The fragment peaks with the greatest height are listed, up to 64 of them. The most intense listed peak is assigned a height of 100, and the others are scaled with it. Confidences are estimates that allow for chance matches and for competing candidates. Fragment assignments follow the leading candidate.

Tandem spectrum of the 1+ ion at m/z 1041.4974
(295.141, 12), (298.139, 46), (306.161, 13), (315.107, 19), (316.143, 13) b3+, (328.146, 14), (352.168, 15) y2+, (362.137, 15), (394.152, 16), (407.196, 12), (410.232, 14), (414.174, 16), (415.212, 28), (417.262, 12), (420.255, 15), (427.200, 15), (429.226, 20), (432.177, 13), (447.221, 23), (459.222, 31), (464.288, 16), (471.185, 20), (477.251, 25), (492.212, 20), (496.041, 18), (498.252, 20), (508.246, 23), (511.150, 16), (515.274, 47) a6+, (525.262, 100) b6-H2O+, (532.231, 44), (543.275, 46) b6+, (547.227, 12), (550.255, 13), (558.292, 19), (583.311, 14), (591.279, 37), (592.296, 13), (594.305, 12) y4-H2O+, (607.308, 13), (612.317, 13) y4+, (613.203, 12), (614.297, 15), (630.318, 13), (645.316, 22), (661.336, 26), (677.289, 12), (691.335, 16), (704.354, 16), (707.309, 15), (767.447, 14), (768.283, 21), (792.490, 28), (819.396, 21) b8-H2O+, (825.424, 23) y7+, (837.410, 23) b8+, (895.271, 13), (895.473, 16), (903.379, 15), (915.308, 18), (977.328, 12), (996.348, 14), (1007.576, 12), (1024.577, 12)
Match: SEVGGLFFW [very high]
Modifications: none; Formula: C52H68N10O13; Monoisotopic mass: 1040.4967 Da; Error: -6.3 ppm; Matched intensity: 24%; Bond coverage: 6 of 8; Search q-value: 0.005; Source protein: Protein RCC2 (RCC2, Q9P258); Location: 400-408; Measured neutral mass: 1040.490 Da; Stretches of unproven order: S1-E2

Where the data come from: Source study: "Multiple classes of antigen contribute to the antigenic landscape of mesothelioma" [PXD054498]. The sample comes from Homo sapiens. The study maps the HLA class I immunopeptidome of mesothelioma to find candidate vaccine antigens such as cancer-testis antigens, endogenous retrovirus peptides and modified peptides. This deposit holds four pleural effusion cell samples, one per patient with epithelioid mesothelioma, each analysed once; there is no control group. Conditions of this sample: material: pleural effusion cells; clinical group: epithelioid malignant pleural mesothelioma; extract: HLA class I peptides (W6/32 immunoprecipitation). Enzyme: none (no digestion step). Analysis was carried out on Bruker Daltonics timsTOF series.